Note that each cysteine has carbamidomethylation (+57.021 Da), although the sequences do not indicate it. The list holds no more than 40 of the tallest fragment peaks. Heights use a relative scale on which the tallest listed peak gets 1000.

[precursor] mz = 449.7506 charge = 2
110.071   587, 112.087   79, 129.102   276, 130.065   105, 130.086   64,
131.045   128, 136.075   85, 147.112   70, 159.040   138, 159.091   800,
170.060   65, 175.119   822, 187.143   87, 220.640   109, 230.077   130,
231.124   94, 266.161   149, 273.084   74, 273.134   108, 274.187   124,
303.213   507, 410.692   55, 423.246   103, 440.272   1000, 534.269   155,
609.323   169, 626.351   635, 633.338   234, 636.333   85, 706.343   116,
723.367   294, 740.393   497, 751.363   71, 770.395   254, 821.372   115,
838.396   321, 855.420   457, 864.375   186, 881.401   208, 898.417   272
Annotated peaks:
y1: 175.119
y2: 274.187
y4: 534.269
y5: 633.338
y6: 770.395
b2: 266.161
imm(H): 110.071
imm(R-NH3): 112.087
Proposed sequence: KHVMEVR
Estimated probability: 0.99
Modified residues: none
Formula: C38H67N13O10S
Mass error: +1.3 ppm
Explained intensity: 24%
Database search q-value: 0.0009
Organism: Homo sapiens
Order taken from the database: M4-E5

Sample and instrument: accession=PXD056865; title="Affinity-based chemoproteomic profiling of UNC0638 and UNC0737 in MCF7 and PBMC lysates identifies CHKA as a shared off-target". The specimen is from Homo sapiens. Lysates competed with 20 µM compound or DMSO, enriched on UNC0965 streptavidin beads, eluted, reduced, alkylated, precipitated, trypsin digested, SPE desalted; nano-UPLC EASY-spray C18, 60 min gradient, Q Exactive DDA top15 HCD, label-free quantification. Conditions of this sample: strain: peripheral blood mononuclear cells; material: whole cell lysate; extract: affinity pull-down on immobilised UNC0965 (biotinylated UNC0638). Proteolysis: trypsin. Tandem mass spectra were obtained on Q Exactive. Note that fragments of known charge are reported as if singly charged.